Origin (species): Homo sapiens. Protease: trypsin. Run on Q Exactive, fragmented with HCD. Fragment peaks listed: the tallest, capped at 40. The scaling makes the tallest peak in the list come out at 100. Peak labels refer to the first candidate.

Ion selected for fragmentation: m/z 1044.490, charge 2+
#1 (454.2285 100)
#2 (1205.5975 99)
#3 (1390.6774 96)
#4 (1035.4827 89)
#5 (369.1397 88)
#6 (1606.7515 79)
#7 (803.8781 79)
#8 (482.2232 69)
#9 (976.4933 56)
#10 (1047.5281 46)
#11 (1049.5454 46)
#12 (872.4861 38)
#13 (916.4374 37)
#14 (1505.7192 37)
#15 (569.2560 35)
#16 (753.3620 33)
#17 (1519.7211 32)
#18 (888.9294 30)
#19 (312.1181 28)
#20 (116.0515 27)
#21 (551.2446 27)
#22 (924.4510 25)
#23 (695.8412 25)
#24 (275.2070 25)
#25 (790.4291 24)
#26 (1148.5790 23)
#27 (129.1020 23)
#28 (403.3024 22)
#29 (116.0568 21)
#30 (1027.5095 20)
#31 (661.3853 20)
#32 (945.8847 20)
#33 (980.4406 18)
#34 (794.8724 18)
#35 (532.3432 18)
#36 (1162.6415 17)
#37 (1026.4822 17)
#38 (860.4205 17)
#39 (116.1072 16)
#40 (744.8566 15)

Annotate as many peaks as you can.
275.2070 y2 +KK | 403.3024 y3 +K | 532.3432 y4 +E | 661.3853 y5 +E | 790.4291 y6 +E | 976.4933 y8 +GE | 1047.5281 y9 +A | 1148.5790 y10 +T | 1205.5975 y11 +G | 1390.6774 y13 +GQ | 695.8412 y13^2 | 1519.7211 y14 +E | 1606.7515 y15 +S | 803.8781 y15^2 | 860.4205 y16^2 +I | 888.9294 y17^2 +G | 924.4510 y18^2 +A | 312.1181 b3 +[Gln->pyro-Glu]-QEA | 369.1397 b4 +G | 482.2232 b5 +I | 569.2560 b6 +S | 129.1020 y1-H2O | 794.8724 y15-H2O^2 | 551.2446 b6-H2O | 454.2285 a5 | 1035.4827 precursor-H2O^2

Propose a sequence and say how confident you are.
[Gln->pyro-Glu]-QEAGISEGQGTAGEEEEKKK (prob. 99%)

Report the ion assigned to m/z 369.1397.
m/z 369.1397 is due to b4, that is, the first 4 residues (QEAG), charge 1+.

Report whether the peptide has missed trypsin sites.
2: after K18 and K19.